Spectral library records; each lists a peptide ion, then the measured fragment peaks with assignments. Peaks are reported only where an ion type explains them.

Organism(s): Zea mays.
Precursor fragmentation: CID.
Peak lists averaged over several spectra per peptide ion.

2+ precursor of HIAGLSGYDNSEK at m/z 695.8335
223.150 <23> "a2",
251.145 <21> "b2",
304.171 <12> "b3-H2O",
322.183 <14> "b3",
477.224 <17> "y4",
492.288 <15> "b5",
592.248 <12> "y5",
636.338 <11> "b7",
686.815 <16> "precursor-H2O²⁺",
799.400 <17> "b8",
812.334 <19> "y7",
813.325 <9> "y7 iso1",
899.359 <32> "y8",
914.422 <10> "b9",
1069.461 <28> "y10",
1140.502 <100> "y11",
1253.591 <12> "y12",
1254.575 <10> "y12 iso1"
Probability correct: 99%